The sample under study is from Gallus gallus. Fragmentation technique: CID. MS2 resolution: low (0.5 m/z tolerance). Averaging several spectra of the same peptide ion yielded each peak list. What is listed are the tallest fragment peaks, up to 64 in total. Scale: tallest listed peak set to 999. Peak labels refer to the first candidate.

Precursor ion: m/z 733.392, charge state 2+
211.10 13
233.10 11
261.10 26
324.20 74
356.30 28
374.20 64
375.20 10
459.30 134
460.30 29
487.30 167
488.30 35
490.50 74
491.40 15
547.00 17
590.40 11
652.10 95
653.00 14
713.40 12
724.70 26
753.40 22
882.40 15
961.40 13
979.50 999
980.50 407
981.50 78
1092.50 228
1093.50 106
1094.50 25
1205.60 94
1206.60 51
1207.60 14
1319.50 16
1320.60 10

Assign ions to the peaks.
590.40 is y5, 753.40 is y6, 979.50 is y8, 490.50 is y8 2+, 1092.50 is y9, 1205.60 is y10, 652.10 is y11 2+, 261.10 is b2, 374.20 is b3, 487.30 is b4, 713.40 is b6, 356.30 is b3-H2O, 233.10 is a2, 459.30 is a4, 375.20 is b3 iso1, 488.30 is b4 iso1, 980.50 is y8 iso1, 1093.50 is y9 iso1, 1206.60 is y10 iso1

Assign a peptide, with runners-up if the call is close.
YPILPEYLQCVK (high, 99%)

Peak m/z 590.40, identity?
Peak at m/z 590.40, assigned y5: the last 5 residues (LQCVK), charge 1+.